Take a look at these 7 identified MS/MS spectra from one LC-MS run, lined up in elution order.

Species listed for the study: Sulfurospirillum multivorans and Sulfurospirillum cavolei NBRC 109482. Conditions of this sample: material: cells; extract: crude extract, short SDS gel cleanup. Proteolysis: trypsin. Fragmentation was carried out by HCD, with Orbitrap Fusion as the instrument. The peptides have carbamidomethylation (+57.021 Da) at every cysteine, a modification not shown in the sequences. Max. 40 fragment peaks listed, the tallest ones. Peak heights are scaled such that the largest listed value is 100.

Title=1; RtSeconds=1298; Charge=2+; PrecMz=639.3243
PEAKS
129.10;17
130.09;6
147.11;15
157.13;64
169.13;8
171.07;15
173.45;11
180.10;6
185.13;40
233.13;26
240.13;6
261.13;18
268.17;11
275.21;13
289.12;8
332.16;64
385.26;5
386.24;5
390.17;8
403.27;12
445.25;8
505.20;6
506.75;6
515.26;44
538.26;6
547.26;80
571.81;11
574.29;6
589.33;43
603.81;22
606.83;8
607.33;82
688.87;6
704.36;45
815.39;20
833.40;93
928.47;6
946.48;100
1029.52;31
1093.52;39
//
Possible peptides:
1. ALM(ox)IEDGEQKK (prob. 0.99)
Assignments: 129.10 = y1-H2O, 130.09 = y1-NH3, 147.11 = y1, 157.13 = a2, 185.13 = b2, 233.13 = internal LM(ox)-CO, 261.13 = internal LM(ox), 268.17 = b3-CH4SO, 275.21 = y2, 332.16 = b3, 385.26 = y3-H2O, 386.24 = y3-NH3, 390.17 = internal M(ox)IE, 403.27 = y3, 445.25 = b4, 505.20 = internal M(ox)IED, 515.26 = y9-CH4SO++, 538.26 = y9-H2O++, 547.26 = y9++, 571.81 = y10-CH4SO++, 574.29 = b5, 589.33 = y5, 603.81 = y10++, 607.33 = p-CH4SO++, 704.36 = y6, 815.39 = y7-H2O, 833.40 = y7, 928.47 = y8-H2O, 946.48 = y8, 1029.52 = y9-CH4SO, 1093.52 = y9

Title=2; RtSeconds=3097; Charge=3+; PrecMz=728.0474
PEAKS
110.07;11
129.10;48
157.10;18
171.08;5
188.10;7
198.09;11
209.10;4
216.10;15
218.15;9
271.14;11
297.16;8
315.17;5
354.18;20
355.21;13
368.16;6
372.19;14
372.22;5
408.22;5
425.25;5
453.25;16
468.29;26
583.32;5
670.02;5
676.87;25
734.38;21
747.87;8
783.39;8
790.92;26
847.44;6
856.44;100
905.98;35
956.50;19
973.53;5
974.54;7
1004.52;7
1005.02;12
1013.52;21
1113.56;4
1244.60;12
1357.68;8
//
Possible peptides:
1. GVNTVMLDTGNRDLIDLHAK (prob. 0.99)
Assignments: 110.07 = immonium H, 129.10 = a2, 157.10 = b2, 188.10 = internal NT-CO, 198.09 = internal NT-H2O, 209.10 = internal HA, 216.10 = internal NT, 218.15 = y2, 271.14 = b3, 297.16 = internal VNT-H2O, 315.17 = internal VNT, 354.18 = b4-H2O, 355.21 = y3, 372.19 = b4, 453.25 = b5-H2O, 468.29 = y4, 583.32 = y5, 676.87 = y12++, 734.38 = y13++, 790.92 = y14++, 847.44 = y15-H2O++, 856.44 = y15++, 905.98 = y16++, 956.50 = y17++, 1004.52 = y18-H2O++, 1005.02 = y18-NH3++, 1013.52 = y18++

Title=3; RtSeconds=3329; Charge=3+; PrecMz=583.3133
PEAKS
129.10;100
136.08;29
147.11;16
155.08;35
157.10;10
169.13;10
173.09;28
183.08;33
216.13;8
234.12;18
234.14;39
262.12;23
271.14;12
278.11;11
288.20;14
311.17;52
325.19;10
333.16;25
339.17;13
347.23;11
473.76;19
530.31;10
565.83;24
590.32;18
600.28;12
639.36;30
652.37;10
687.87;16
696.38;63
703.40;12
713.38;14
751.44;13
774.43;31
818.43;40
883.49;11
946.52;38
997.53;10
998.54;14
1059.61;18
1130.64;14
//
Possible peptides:
1. EAGVNFAIKDINEISK (prob. 0.99)
Assignments: 129.10 = y1-H2O, 147.11 = y1, 157.10 = internal GV, 173.09 = a2, 183.08 = b2-H2O, 216.13 = y2-H2O, 234.12 = internal NF-CO, 234.14 = y2, 262.12 = internal NF, 271.14 = internal GVN, 333.16 = internal NFA, 339.17 = b4-H2O, 347.23 = y3, 473.76 = y8++, 530.31 = y9++, 565.83 = y10++, 590.32 = y5, 600.28 = b6-H2O, 639.36 = y11++, 687.87 = y12-NH3++, 696.38 = y12++, 703.40 = y6, 774.43 = y14++, 818.43 = y7, 946.52 = y8, 1059.61 = y9, 1130.64 = y10

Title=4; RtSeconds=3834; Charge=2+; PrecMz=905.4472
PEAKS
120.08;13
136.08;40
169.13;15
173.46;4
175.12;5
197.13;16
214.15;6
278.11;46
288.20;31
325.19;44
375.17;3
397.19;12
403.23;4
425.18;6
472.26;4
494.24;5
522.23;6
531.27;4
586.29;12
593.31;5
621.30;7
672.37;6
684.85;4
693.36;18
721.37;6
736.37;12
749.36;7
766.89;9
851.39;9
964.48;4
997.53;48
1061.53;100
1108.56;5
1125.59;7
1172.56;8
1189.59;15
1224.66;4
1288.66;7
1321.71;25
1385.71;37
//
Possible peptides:
1. GGYFPVQPIDSM(ox)VDLR (prob. 0.99)
Assignments: 120.08 = immonium F, 136.08 = immonium Y, 169.13 = internal PV-CO, 175.12 = y1, 197.13 = internal PV, 278.11 = b3, 288.20 = y2, 325.19 = internal PVQ, 397.19 = a4, 403.23 = y3, 425.18 = b4, 472.26 = internal FPVQ, 494.24 = a5, 522.23 = b5, 531.27 = y9++, 586.29 = y10-H2O++, 593.31 = a6, 621.30 = b6, 672.37 = y6-CH4SO, 684.85 = y12-NH3++, 693.36 = y12++, 721.37 = a7, 736.37 = y6, 749.36 = b7, 766.89 = y13++, 851.39 = y7, 964.48 = y8, 997.53 = y9-CH4SO, 1061.53 = y9, 1125.59 = y10-CH4SO, 1172.56 = y10-NH3, 1189.59 = y10, 1224.66 = y11-CH4SO, 1288.66 = y11, 1321.71 = y12-CH4SO, 1385.71 = y12

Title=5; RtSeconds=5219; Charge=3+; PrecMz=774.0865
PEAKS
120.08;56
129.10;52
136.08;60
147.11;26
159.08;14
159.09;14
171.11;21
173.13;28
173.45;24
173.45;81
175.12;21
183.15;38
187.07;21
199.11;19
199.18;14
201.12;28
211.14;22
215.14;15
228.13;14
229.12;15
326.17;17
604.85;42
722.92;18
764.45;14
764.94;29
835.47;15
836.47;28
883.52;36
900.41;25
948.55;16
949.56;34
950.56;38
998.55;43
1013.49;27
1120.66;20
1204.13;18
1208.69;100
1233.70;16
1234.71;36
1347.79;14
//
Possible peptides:
1. DAANSVDINIVPIDGPAIDALVK (prob. 0.90)
Assignments: 129.10 = y1-H2O, 147.11 = y1, 159.08 = a2, 187.07 = b2, 326.17 = internal PID, 604.85 = y12++, 883.52 = y9, 900.41 = b9, 998.55 = y10, 1013.49 = b10, 1208.69 = y12

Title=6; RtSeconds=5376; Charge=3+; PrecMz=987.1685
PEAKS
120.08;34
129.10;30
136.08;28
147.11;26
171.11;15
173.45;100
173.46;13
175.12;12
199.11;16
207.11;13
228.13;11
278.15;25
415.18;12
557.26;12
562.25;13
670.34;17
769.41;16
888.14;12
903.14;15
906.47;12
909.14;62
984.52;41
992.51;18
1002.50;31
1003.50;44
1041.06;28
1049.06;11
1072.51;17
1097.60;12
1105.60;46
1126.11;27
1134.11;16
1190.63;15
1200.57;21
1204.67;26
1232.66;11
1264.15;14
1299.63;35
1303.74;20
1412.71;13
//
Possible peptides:
1. FSPTM(ox)EGLLGVATLATGRPVYLEFDMK (prob. 0.90)
Assignments: 120.08 = immonium F, 129.10 = y1-H2O, 136.08 = immonium Y, 147.11 = y1, 207.11 = a2, 228.13 = internal GVA, 278.15 = y2, 906.47 = y16++, 909.14 = y25+++, 984.52 = y18++, 1041.06 = y19++, 1097.60 = y20++, 1126.11 = y21++, 1190.63 = y22++, 1264.15 = y23++

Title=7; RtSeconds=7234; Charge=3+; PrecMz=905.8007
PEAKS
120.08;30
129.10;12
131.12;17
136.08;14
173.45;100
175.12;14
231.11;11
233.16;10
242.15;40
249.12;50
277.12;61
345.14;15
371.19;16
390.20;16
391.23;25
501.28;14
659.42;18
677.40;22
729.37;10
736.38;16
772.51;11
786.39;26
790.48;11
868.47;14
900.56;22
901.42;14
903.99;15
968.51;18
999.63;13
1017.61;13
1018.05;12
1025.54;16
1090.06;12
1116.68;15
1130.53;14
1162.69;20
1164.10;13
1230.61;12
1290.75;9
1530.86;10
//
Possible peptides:
1. EFLFESGLMMAEDVVNLITGKPFK (prob. 0.90)
Assignments: 120.08 = immonium F, 129.10 = y1-H2O, 249.12 = a2, 277.12 = b2, 390.20 = b3, 391.23 = y3, 677.40 = y6, 790.48 = y7, 1017.61 = y9, 1025.54 = y19++, 1090.06 = y20++, 1116.68 = y10, 1530.86 = y14
Another precursor seems to contribute: LQEVTGRPFVTAGDLVEATQDTGAYVQISGVLKR, 4+, precursor 905.48. Ions: 175.12 = y1, 242.15 = b2, 371.19 = b3, 659.42 = y6, 772.51 = y7, 900.56 = y8, 999.63 = y9, 1162.69 = y10, 1290.75 = y12